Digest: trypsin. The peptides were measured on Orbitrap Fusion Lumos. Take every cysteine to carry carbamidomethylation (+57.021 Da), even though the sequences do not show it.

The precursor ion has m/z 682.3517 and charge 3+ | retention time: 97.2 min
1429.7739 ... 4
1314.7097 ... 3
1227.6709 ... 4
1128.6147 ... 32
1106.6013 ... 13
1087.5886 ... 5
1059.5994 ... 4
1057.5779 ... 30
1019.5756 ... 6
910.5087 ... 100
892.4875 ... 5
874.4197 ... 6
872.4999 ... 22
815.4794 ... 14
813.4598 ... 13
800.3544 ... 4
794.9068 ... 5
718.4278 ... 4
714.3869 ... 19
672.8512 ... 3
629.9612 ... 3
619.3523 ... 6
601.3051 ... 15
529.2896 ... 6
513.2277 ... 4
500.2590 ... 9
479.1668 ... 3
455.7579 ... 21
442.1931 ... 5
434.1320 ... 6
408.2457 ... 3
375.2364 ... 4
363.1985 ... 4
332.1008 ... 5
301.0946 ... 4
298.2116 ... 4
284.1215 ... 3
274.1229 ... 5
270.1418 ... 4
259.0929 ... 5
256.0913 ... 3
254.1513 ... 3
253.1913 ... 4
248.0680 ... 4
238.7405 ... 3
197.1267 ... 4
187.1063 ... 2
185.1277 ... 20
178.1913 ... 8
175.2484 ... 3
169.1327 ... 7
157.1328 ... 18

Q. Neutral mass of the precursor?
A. Neutral mass = 3 × (m/z − 1.00728) = 2044.033 Da.

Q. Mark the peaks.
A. 157.1328 a2 | 169.1327 int PV-CO | 185.1277 b2 | 187.1063 int SV | 197.1267 int PV | 248.0680 int CS | 274.1229 int LC | 298.2116 b3 | 363.1985 y3 | 434.1320 int CSAD | 455.7579 y8^2+ | 500.2590 y4 | 529.2896 y9^2+ | 601.3051 y5 | 714.3869 y6 | 800.3544 b8-H2O | 813.4598 y7 | 874.4197 y16^2+ | 892.4875 y8-H2O | 910.5087 y8 | 1057.5779 y9 | 1128.6147 y10 | 1227.6709 y11 | 1314.7097 y12

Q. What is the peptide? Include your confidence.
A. LALCSADSVAFPVLTHSTR
Probability correct: 0.99

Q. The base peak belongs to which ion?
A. m/z 910.5087, ion y8, the last 8 residues (PVLTHSTR), charge 1+.

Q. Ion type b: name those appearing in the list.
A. b2 and b3.